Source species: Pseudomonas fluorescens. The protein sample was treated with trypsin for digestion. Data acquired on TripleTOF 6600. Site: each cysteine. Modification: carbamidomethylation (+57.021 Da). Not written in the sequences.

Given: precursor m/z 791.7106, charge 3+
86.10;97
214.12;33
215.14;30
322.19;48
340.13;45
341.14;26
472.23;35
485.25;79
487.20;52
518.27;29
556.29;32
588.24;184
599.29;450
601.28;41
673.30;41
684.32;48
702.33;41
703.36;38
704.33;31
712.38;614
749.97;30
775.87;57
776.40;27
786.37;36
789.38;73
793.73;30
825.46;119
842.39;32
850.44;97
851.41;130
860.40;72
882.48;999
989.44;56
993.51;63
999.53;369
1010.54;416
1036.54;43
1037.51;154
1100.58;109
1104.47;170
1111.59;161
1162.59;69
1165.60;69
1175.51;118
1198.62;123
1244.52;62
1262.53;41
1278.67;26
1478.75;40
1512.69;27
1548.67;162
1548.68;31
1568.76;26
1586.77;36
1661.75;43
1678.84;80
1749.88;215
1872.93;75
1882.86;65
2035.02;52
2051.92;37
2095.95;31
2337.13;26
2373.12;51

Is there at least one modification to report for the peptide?
No.

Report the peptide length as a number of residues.
It contains 22 residues.

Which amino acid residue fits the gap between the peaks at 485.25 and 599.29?
Delta = 114.04; match: asparagine (N) (residue mass 114.04).

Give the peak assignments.
* 322.19 = y2
* 485.25 = y3
* 599.29 = y4
* 712.38 = y5
* 825.46 = y6
* 882.48 = y7
* 1010.54 = y8
* 1111.59 = y9
* 556.29 = y9^2
* 1198.62 = y10
* 215.14 = b2
* 601.28 = b6
* 702.33 = b7
* 860.40 = b9
* 989.44 = b10
* 1104.47 = b11
* 1175.51 = b12
* 1262.53 = b13
* 1548.67 = b16
* 1661.75 = b17
* 2051.92 = b20
* 993.51 = y8-NH3
* 684.32 = b7-H2O
* 842.39 = b9-H2O
* 1244.52 = b13-H2O
* 2373.12 = p
* 86.10 = imm. L/I

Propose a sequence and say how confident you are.
1) LTGAEETSAEDASTQGLINYFR	very strong, 99%

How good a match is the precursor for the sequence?
The theoretical m/z is 791.7117, which gives an error of -1.4 ppm.